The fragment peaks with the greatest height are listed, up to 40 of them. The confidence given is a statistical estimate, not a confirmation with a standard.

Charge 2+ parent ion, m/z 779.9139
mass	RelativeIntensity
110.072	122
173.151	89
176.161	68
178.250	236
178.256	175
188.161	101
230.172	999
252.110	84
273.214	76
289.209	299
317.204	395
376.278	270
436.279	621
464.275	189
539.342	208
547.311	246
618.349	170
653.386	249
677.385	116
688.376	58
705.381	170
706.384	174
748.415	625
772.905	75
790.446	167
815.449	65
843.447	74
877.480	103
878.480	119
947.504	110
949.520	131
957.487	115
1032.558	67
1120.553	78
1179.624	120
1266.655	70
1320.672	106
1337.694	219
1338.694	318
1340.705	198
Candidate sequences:
- (+229.16)-SFM(+15.99)ASHNYK(+229.16) - 99%
Mods: a TMT 6/10/11-plex tag on the N-terminus, oxidation on M3 and a TMT 6/10/11-plex tag on K9 | Calculated mass: 1557.8015 Da | Explained intensity: 53% | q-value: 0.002 | Residues the ladder does not order: M3-A4
Annotation: {"imm. H": 110.072, "intact tag": 230.172, "a1": 289.209, "b1": 317.204, "y1": 376.278, "a2": 436.279, "b2": 464.275, "y2": 539.342, "b3-CH4SO": 547.311, "b4-CH4SO": 618.349, "y3": 653.386, "b5-CH4SO": 705.381, "y4": 790.446, "y5": 877.480}

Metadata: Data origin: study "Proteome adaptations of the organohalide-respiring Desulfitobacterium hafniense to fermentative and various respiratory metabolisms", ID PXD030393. Origin (species): Desulfitobacterium hafniense DCB-2. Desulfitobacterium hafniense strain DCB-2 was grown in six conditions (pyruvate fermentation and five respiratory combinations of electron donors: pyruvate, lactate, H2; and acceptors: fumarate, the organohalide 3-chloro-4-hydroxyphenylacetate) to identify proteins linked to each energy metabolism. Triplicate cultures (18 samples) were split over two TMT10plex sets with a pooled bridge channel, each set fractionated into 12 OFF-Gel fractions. The sample: strain: DCB-2; material: cells; extract: OFF-Gel peptide fraction; fraction: 12. The sample was digested using trypsin. How were the spectra acquired? On Orbitrap Fusion Lumos, using HCD.